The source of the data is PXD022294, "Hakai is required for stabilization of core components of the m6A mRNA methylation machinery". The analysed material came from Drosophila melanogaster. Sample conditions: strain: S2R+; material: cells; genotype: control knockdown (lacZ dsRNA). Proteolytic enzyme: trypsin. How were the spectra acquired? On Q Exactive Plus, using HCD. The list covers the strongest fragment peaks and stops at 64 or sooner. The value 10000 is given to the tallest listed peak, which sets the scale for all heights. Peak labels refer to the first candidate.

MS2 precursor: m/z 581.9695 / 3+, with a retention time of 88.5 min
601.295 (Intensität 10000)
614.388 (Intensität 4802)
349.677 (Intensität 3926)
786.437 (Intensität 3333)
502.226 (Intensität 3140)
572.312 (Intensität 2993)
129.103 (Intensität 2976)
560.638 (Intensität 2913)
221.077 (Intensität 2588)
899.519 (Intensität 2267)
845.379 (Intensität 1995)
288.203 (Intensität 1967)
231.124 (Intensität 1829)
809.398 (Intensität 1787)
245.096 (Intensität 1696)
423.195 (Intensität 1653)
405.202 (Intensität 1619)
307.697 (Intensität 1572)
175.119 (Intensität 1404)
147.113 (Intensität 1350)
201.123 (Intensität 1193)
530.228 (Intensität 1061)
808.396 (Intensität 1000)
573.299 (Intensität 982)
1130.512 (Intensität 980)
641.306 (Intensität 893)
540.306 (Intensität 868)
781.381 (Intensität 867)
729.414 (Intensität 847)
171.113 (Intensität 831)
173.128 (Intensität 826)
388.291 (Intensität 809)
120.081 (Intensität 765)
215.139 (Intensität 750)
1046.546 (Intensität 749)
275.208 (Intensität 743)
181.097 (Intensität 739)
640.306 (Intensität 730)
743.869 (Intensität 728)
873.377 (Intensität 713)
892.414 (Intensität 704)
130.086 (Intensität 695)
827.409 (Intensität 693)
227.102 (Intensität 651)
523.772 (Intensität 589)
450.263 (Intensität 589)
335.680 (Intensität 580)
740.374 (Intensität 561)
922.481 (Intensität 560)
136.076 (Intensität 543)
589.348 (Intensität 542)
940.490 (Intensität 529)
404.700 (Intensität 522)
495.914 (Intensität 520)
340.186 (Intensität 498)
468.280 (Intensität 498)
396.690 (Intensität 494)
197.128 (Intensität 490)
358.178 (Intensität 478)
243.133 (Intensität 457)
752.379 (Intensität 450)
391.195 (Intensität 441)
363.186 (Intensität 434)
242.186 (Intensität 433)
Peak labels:
129.103  y(1)-H2O
130.086  y(1)-NH3
147.113  y(1)
171.113  internal LG
197.128  internal VP
215.139  internal EL-CO
227.102  internal PE
242.186  internal LK
243.133  internal EL
245.096  internal PM[Oxidation]
275.208  y(2)
307.697  y(5)(2+)
340.186  internal PEL
349.677  b(6)(2+)
358.178  internal PM[Oxidation]L
388.291  y(3)
423.195  b(7)(2+)
450.263  y(8)(2+)
468.280  internal PELK
502.226  b(4)
530.228  internal PM[Oxidation]LGD
540.306  y(10)-CH4SO(2+)
560.638  prec-CH4SO(3+)
572.312  y(10)(2+)
573.299  a(5)
601.295  b(5)
614.388  y(5)
729.414  y(6)
781.381  b(7)-CH4SO
786.437  y(7)
845.379  b(7)
899.519  y(8)
1046.546  y(9)
1130.512  b(10)
Best hit: TRDEVPM[Oxidation]LGDPELKK
Certainty: 99%
Elemental formula: C74H126N20O26S
Theoretical neutral mass: 1742.8873 Da
Explained intensity: 69%
Backbone bonds with an ion: 10 of 14
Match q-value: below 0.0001
Residues whose order the peaks leave open: T1-E4, P11-E12